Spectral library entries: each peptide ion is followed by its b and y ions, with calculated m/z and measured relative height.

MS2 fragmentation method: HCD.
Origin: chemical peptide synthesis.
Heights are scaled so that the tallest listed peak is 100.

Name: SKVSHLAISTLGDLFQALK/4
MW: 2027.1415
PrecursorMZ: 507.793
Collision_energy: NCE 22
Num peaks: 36
147.113 9 y1+
216.134 1 b2+
260.197 4 y2+
303.684 8 y5++
331.234 8 y3+
360.226 13 y6++
362.211 2 b7++
379.892 2 b11+++
398.900 4 b12+++
417.740 3 y7++
418.753 4 b8++
437.242 5 b13+++
446.250 5 y8++
459.293 21 y4+
462.269 4 b9++
474.937 6 b14+++
502.792 2 y9++
512.793 50 b10++
523.959 2 b15+++
566.646 3 b16+++
569.335 18 b11++
590.325 5 b17+++
597.846 14 b12++
606.361 74 y5+
652.378 2 b6+
655.359 100 b13++
711.901 21 b14++
719.445 16 y6+
723.415 2 b7+
785.435 3 b15++
834.472 12 y7+
836.499 5 b8+
849.465 4 b16++
884.983 7 b17++
891.493 28 y8+
1024.579 2 b10+

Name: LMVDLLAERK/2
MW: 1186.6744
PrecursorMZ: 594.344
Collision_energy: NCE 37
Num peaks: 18
147.113 8 y1+
245.132 74 b2+
303.214 17 y2+
308.692 2 y5++
344.200 4 b3+
365.235 7 y6++
422.748 7 y7++
432.257 11 y3+
459.227 14 b4+
472.282 9 y8++
503.294 54 y4+
537.802 7 y9++
572.311 3 b5+
616.378 60 y5+
729.462 76 y6+
844.489 97 y7+
943.557 100 y8+
1074.598 19 y9+

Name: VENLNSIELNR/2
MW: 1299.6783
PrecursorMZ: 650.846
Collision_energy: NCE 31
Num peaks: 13
175.119 73 y1+
229.118 71 b2+
289.162 16 y2+
343.161 78 b3+
402.246 27 y3+
456.245 7 b4+
531.289 54 y4+
644.373 30 y5+
657.320 8 b6+
731.405 63 y6+
845.448 100 y7+
958.532 19 y8+
1072.575 35 y9+

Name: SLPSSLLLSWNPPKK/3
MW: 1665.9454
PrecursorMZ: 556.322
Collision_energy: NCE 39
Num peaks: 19
147.113 14 y1+
201.123 26 b2+
235.160 2 y4++
275.208 7 y2+
298.176 2 b3+
372.261 16 y3+
385.208 26 b4+
469.313 100 y4+
583.356 18 y5+
585.324 3 b6+
698.408 2 b7+
733.922 2 y13++
769.436 8 y6+
856.468 26 y7+
969.552 23 y8+
1082.636 10 y9+
1195.720 1 y10+
1282.752 3 y11+
1369.784 3 y12+

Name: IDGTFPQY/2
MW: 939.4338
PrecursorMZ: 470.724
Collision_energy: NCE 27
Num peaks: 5
182.081 100 y1+
229.118 10 b2+
310.140 11 y2+
407.193 41 y3+
534.256 8 b5+

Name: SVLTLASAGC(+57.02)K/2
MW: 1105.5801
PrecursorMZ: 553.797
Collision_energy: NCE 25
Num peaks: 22
147.113 4 y1+
187.108 85 b2+
300.192 32 b3+
307.143 5 y2+
353.681 4 y7++
364.165 15 y3+
401.239 24 b4+
404.205 3 y8++
435.202 15 y4+
460.747 34 y9++
510.281 1 y10++
514.324 5 b5+
522.234 47 y5+
585.361 5 b6+
593.271 97 y6+
672.393 1 b7+
706.355 67 y7+
743.430 1 b8+
807.403 100 y8+
920.487 95 y9+
960.482 1 b10+
1019.555 1 y10+

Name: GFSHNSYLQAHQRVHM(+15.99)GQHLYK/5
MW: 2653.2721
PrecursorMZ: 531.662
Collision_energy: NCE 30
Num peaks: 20
147.113 72 y1+
205.097 19 b2+
310.176 58 y2+
423.260 16 y3+
471.579 13 y11+++
515.250 23 y8++
517.265 64 y12+++
540.944 52 y13+++
583.630 47 y14+++
588.289 16 b15+++
621.325 100 y15+++
630.263 35 b6+
675.679 18 y16+++
704.690 17 y17+++
706.864 26 y11++
742.704 36 y18+++
775.394 23 y12++
793.326 56 b7+
810.912 18 y13++
906.410 15 b8+